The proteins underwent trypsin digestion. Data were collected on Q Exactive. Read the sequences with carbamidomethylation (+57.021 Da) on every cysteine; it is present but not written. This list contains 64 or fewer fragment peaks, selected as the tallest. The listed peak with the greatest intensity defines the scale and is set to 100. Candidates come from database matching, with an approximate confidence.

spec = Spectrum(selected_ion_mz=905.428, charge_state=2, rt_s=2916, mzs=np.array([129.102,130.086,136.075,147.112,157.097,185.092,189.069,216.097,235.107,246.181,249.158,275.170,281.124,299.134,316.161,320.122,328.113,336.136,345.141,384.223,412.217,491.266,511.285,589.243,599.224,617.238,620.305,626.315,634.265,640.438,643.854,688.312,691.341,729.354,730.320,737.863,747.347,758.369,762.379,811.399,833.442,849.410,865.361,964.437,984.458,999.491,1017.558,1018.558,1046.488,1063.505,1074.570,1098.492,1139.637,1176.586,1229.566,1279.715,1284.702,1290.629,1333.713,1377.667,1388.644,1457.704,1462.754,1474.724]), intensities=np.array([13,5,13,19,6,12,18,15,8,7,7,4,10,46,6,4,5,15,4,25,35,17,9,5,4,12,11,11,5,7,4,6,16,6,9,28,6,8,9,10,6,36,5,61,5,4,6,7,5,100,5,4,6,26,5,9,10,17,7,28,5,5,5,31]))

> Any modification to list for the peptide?
No reportable modification.

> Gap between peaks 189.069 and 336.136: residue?
Subtraction gives 147.067, which matches the residue mass of phenylalanine (F) (147.068).

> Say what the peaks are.
y(1) 147.112
y(2) 246.181
y(4) 491.266
y(5) 620.305
y(6) 691.341
y(7) 762.379
y(8) 849.410
y(9) 964.437
y(10) 1063.505
y(11) 1176.586
y(12) 1290.629
y(13) 1377.667
y(14) 1474.724
y(14)++ 737.863
y(15)++ 811.399
b(2) 189.069
b(3) 336.136
b(6) 634.265
b(7) 747.347
y(1)-H2O 129.102
y(1)-NH3 130.086
y(10)-NH3 1046.488
y(14)-NH3 1457.704
y(14)-NH3++ 729.354
b(6)-NH3 617.238
b(7)-NH3 730.320
internal-PS-CO 157.097
internal-PS 185.092
internal-PSN-H2O 281.124
internal-PSN 299.134
internal-DSAA 345.141
internal-PSNI 412.217
internal-PSNIV 511.285
internal-PSNIVD 626.315

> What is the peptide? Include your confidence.
#1 MGFPSNIVDSAAENMVK (99%)

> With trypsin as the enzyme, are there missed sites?
No.

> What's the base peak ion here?
Ion y(10) is the peak at m/z 1063.505: the last 10 residues (VDSAAENMVK), charge 1+.